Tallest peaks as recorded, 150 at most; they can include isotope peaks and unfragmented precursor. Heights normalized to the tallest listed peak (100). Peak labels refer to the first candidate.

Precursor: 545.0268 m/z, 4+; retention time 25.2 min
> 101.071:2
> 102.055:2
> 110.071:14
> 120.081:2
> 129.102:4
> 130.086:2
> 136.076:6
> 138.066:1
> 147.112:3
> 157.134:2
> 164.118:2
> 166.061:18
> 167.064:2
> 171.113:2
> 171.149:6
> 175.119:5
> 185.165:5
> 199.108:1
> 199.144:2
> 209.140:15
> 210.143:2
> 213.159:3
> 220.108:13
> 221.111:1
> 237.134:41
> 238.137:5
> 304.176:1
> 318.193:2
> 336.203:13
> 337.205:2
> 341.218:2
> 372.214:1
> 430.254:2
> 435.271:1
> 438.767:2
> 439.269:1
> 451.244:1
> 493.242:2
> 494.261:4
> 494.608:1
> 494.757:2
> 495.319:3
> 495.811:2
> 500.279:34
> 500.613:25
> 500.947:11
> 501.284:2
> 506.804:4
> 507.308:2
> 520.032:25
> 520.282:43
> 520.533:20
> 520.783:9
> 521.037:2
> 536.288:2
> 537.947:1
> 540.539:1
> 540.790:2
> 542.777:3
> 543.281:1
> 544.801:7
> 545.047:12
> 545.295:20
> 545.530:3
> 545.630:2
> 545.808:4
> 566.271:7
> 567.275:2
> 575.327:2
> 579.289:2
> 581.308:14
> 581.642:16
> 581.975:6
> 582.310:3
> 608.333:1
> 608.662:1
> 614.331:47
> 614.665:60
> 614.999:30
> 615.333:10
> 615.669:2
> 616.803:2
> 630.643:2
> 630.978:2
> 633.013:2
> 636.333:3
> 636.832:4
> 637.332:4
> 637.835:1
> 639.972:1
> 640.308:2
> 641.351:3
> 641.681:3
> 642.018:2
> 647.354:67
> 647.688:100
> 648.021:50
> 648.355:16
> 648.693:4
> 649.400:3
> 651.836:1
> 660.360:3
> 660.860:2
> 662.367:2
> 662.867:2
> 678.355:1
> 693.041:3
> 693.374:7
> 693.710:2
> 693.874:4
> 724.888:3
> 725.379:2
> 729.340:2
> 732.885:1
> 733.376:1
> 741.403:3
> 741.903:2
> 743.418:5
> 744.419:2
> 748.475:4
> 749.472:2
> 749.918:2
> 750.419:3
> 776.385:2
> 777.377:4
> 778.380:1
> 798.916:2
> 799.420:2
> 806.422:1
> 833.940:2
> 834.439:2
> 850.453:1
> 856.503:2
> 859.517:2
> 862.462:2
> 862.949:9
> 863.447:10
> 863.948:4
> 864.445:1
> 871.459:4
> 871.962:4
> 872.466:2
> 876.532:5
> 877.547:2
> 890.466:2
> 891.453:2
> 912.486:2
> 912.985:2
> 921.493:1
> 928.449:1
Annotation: immonium Q 101.071, immonium E 102.055, immonium H 110.071, immonium F 120.081, y1-H2O 129.102, y1-NH3 130.086, immonium Y 136.076, y1 147.112, b2 304.176, b3 451.244, y12+++ 537.947, b4 566.271, b4 iso1 567.275, b14+++ 639.972, b14+++ iso1 640.308, y10++ 660.360, y10++ iso1 660.860, y11++ 724.888, b5 729.340, y12++ 806.422, y14-H2O++ 928.449
Best match: RFFDYEFRKQAYEHLK (90%)
Calculated mass: 2176.0854 Da; Error: -3.4 ppm; Explained intensity: 6%; Protein's organism: Akkermansia muciniphila; Observed mass: 2176.078 Da
Likely interfering peptide: VHVVGADGTGRDRIPAWITR, 4+, precursor 544.80. Ions: y1 175.119, b2 237.134, b3 336.203, b4 435.271, y4 575.327, b7 678.355, y6 743.418, y7 856.503

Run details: The sample was sourced from Akkermansia muciniphila ATCC BAA-835. Sample conditions: strain: MucT (ATCC BAA-835); material: cells; medium: basal medium; treatment: vehicle control; time: 21 h. Protease: trypsin. Recorded with HCD fragmentation (instrument: Orbitrap Exploris 480).